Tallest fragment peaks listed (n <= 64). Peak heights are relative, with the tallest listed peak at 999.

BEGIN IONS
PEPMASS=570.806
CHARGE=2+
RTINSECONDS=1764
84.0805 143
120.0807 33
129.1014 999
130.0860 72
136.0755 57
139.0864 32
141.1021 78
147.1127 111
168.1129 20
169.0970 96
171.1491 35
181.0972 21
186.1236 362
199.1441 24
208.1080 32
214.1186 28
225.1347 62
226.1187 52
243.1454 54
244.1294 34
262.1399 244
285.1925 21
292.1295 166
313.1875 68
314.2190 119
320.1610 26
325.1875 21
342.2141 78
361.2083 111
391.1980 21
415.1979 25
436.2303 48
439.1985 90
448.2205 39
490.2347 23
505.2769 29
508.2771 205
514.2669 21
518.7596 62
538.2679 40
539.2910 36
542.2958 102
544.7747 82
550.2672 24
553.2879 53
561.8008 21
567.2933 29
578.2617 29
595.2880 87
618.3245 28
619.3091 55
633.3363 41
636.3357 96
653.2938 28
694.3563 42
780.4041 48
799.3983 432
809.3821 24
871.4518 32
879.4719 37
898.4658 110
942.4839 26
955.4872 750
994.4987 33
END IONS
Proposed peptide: GKGVYQFVDK (secure)
PTMs: none
Formula: C53H81N13O15
Matched intensity: 84%
Protein match: Photosystem II 10 kDa polypeptide, chloroplastic (KIW84_010153, A0A9D5BDU1)
Taxon: Pisum sativum
Precursor neutral mass: 1139.597 Da
Stretches of unproven order: none
Peak assignments: 147.11 y1, 262.14 y2, 361.21 y3, 508.28 y4, 636.34 y5, 799.40 y6, 898.47 y7, 955.49 y8, 542.30 y9(2+), 186.12 b2, 243.15 b3, 342.21 b4, 505.28 b5, 633.34 b6, 780.40 b7, 879.47 b8, 994.50 b9, 129.10 y1-18, 130.09 y1-17, 244.13 y2-18, 618.32 y5-18, 619.31 y5-17, 391.20 y6-18(2+), 168.11 b2-18, 169.10 b2-17, 225.13 b3-18, 226.12 b3-17, 325.19 b4-17, 314.22 a4, 561.80 parent-18(2+), 285.19 internal KGV, 292.13 internal YQ, 320.16 internal GVY, 439.20 internal YQF, 448.22 internal GVYQ, 538.27 internal VYQF, 84.08 imm K-17, 120.08 imm F, 136.08 imm Y

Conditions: The sample originates from Lathyrus oleraceus. Conditions of this sample: material: chloroplast membrane fraction; extract: sucrose gradient membrane fraction, in-gel tryptic digest. Proteins were cut into peptides with trypsin. Data were collected on Orbitrap Eclipse.